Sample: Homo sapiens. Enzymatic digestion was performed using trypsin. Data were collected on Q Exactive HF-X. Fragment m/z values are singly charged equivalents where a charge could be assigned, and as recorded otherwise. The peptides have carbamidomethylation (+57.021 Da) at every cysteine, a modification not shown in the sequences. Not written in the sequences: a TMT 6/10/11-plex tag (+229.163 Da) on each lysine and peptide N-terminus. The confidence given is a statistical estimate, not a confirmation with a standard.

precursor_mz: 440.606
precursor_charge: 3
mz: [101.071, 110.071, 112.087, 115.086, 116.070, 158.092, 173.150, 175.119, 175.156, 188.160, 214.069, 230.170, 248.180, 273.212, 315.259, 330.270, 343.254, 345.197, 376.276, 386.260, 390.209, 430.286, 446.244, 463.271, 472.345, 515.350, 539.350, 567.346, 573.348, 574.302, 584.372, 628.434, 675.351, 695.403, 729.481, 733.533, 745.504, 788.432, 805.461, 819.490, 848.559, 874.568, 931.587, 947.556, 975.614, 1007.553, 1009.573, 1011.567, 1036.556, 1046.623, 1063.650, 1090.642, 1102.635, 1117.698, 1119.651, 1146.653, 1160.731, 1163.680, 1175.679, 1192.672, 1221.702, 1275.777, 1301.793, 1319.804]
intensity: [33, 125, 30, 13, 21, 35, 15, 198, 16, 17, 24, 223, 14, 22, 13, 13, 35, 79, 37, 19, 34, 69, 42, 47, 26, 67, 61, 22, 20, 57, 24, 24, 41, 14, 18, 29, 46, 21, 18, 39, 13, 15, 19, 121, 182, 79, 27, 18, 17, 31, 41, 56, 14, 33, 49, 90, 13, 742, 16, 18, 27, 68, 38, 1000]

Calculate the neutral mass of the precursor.
1318.796 Da = 3 × (m/z − 1.00728).

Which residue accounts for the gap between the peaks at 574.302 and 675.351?
They sit 101.049 apart, and that matches threonine (T) (residue mass 101.048).

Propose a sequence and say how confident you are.
- DTQTLKR - 99%

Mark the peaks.
101.071 = Q immonium, 112.087 = R-NH3 immonium, 158.092 = y1-NH3+, 175.119 = y1+, 230.170 = tag ion, 345.197 = b1+, 446.244 = b2+, 515.350 = y2-NH3+, 573.348 = b6++, 574.302 = b3+, 628.434 = y3-NH3+, 675.351 = b4+, 729.481 = y4-NH3+, 788.432 = b5+, 874.568 = y5+, 975.614 = y6+, 1319.804 = parent+

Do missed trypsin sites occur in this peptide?
The count is 1, after K6.

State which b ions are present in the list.
b1, b2, b3, b4, b5 and b6.

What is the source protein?
N-acetyltaurine hydrolase (PTER, Q96BW5), residues 106 to 112.